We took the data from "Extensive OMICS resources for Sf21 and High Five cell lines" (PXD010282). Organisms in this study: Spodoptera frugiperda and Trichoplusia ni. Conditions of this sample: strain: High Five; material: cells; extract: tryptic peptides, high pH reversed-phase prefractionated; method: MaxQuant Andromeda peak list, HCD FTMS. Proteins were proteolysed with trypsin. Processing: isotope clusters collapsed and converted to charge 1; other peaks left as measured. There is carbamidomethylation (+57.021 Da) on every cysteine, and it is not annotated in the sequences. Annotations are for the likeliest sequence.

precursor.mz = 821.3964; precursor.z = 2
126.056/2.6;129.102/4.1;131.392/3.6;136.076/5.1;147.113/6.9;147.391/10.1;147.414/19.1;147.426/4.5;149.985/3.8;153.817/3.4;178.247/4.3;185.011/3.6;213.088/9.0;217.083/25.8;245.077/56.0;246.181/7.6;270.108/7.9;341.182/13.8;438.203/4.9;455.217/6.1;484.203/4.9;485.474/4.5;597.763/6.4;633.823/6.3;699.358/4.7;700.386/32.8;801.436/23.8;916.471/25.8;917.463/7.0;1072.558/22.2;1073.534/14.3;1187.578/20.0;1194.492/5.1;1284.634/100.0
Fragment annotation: 147.113 [y1 +K]; 246.181 [y2 +V]; 700.386 [y6]; 801.436 [y7 +T]; 916.471 [y8 +D]; 1072.558 [y10 +GV]; 1187.578 [y11 +D]; 1284.634 [y12 +P]; 699.358 [y13(2+) +L]; 245.077 [b2 +DE]; 455.217 [b4 +LP]; 129.102 [y1-18]; 217.083 [a2]; 213.088 [internal-PD]; 270.108 [internal-PDG]; 484.203 [internal-PDGVD]
Best hit: DELPDGVDTPEVEVK (0.99)
PTMs: none | Calculated monoisotopic mass: 1640.7781 Da | Explained intensity: 74% | Cleavages seen: 9 of 14 | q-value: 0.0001 | Protein: Plexin A3 (LOC113496157, A0A7E5VSG2) | Taxon: Trichoplusia ni | Observed mass: 1640.778 Da | Order taken from the database: D1-E2, G6-V7, P10-E13